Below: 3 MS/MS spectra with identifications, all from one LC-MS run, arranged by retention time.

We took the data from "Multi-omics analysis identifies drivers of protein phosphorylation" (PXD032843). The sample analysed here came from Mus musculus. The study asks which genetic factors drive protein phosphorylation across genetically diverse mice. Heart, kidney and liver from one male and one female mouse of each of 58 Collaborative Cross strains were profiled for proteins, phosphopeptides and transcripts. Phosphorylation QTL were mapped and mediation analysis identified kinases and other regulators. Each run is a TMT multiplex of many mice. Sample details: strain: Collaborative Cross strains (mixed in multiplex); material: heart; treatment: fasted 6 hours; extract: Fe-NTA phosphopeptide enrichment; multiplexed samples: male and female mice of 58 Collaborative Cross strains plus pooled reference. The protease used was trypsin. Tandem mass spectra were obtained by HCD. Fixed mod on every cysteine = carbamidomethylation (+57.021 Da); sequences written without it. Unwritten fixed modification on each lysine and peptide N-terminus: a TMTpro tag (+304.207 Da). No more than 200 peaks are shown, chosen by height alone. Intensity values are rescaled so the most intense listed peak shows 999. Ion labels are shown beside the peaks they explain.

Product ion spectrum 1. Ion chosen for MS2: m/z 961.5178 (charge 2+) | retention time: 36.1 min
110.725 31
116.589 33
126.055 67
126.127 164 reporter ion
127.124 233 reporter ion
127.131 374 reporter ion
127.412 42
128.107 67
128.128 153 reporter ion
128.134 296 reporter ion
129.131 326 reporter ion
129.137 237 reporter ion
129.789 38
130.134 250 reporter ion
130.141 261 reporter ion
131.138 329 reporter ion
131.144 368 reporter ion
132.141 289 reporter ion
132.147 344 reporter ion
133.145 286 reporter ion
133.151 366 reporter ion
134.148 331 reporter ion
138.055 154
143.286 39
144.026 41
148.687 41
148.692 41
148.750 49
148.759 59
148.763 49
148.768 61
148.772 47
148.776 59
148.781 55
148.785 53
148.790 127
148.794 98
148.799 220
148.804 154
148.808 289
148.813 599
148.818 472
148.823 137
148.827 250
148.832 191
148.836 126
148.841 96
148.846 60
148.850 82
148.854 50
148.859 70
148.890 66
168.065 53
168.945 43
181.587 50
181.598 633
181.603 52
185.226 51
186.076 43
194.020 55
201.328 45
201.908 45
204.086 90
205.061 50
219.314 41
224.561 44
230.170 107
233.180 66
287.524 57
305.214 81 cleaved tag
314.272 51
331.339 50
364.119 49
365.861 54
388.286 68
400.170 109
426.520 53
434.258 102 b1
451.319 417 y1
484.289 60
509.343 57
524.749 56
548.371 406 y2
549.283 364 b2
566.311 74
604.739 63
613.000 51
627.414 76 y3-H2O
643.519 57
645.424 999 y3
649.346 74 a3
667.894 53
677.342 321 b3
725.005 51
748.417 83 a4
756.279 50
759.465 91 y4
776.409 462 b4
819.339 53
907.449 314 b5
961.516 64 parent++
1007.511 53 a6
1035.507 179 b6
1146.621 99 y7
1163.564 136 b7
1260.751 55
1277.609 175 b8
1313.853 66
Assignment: EDQVMQQNPPK (99%)
Modifications: only the fixed ones | Observed mass: 1921.021 Da

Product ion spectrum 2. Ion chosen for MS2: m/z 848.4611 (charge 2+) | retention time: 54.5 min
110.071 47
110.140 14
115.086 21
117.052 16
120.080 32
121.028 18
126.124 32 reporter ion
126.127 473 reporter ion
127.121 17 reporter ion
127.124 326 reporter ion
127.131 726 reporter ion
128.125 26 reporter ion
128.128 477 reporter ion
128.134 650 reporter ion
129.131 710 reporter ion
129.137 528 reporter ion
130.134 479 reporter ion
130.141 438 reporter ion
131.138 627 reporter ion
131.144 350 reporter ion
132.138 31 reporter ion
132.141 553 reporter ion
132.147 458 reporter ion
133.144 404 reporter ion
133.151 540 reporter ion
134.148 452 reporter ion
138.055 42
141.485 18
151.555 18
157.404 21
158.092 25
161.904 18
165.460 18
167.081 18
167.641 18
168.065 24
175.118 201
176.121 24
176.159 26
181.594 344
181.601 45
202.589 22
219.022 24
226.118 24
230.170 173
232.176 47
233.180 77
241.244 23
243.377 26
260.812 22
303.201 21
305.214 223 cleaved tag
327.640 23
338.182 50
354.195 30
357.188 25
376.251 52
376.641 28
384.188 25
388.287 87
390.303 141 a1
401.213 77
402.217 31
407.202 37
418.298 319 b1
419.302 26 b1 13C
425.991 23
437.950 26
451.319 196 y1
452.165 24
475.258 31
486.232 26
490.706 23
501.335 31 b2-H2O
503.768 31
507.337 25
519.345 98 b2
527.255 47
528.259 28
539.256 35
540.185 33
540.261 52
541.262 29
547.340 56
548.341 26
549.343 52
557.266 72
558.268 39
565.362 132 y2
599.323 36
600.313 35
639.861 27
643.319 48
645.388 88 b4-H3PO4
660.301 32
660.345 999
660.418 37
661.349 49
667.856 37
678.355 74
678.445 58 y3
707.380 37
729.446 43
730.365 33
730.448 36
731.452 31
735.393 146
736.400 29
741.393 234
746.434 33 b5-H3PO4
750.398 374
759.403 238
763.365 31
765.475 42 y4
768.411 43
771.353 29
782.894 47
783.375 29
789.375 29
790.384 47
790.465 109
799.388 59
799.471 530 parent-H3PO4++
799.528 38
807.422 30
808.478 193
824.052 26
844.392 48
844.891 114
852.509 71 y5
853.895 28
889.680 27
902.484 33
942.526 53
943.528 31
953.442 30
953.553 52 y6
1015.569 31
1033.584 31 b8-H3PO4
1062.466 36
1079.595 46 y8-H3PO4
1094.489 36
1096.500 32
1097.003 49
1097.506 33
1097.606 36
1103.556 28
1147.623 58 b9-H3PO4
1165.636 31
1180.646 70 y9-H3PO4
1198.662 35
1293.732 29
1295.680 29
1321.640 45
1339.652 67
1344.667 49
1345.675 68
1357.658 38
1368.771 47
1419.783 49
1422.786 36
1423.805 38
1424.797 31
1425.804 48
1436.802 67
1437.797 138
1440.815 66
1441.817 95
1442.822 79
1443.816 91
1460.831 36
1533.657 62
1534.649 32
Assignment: LTGS[+79.9663]TSSLNK (95%)
Modifications: phosphorylation on S4 | Taxon: Mus musculus | Observed mass: 1694.908 Da

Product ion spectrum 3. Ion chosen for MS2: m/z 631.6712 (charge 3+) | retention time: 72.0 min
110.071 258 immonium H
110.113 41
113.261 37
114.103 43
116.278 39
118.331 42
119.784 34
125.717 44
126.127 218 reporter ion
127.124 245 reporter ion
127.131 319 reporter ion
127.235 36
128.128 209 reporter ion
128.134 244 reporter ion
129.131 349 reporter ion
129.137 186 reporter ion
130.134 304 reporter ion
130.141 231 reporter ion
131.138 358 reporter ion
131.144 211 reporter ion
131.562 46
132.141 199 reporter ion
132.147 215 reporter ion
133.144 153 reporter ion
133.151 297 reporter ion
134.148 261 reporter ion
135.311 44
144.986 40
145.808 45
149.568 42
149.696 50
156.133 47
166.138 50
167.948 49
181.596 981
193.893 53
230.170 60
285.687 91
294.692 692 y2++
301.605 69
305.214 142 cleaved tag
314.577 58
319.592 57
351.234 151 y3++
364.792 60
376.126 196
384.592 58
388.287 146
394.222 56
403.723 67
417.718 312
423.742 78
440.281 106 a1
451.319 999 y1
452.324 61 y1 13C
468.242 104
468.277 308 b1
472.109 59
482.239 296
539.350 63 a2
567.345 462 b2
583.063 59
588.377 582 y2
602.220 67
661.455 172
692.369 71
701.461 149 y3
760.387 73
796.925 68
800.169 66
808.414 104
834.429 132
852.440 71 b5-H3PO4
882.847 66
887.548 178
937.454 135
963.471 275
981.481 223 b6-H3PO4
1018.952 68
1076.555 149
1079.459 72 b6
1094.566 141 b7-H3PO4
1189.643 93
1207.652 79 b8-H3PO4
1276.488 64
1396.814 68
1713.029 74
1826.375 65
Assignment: YVTS[+79.9663]DELLHK (85%); YVT[+79.9663]SDELLHK (15%)
These differ only in where the modification sits.
Modifications: phosphorylation on S4 | Taxon: Mus musculus | Observed mass: 1891.992 Da